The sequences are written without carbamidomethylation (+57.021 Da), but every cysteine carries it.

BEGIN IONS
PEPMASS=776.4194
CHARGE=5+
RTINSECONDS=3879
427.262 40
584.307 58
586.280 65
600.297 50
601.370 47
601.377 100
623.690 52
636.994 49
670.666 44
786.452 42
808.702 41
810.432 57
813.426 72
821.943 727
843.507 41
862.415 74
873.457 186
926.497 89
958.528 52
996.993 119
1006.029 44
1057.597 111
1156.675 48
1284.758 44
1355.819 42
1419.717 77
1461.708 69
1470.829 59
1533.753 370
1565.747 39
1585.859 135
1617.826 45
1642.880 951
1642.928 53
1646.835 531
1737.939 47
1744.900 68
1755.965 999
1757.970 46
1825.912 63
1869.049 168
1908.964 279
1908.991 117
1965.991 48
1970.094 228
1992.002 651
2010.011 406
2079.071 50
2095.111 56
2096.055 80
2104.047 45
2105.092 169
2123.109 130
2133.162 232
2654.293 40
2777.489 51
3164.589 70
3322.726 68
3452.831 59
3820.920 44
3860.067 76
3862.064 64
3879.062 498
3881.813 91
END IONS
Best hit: AIELKPDMANAHQNLVYTIIGDDAKVVDEINALRK [secure, 99%]
Mods: none
Molecular formula: C170H281N47O54S
Calculated mass: 3877.0408 Da
Cleavages seen: 19 of 34
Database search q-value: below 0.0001
Neutral mass: 3877.061 Da
Fragment annotation: {"427.26": "b4", "601.38": "y5", "623.69": "y17^3", "636.99": "b17^3", "813.43": "y15-NH3^2", "821.94": "y15^2", "843.51": "y7", "873.46": "b16^2", "958.53": "y8", "996.99": "b18-NH3^2", "1057.60": "y9", "1156.68": "y10", "1284.76": "y11", "1355.82": "y12", "1419.72": "b13", "1470.83": "y13", "1533.75": "b14", "1585.86": "y14", "1642.88": "y15", "1646.84": "b15", "1737.94": "y16-H2O", "1755.97": "y16", "1869.05": "y17", "1908.96": "b17", "1970.09": "y18", "1992.00": "b18-H2O", "2010.01": "b18", "2095.11": "a19", "2105.09": "b19-H2O", "2123.11": "b19", "2133.16": "y19", "2777.49": "y25-H2O", "3164.59": "b29"}

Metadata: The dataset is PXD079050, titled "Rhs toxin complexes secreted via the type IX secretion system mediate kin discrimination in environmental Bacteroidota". The sample was taken from Chryseobacterium nematophagum. Conditions of this sample: material: culture supernatant (secreted proteins); genotype: wild type; time: overnight culture; extract: TCA precipitation. Digestion of the proteins employed trypsin. The mass spectrometer used for acquisition was timsTOF HT.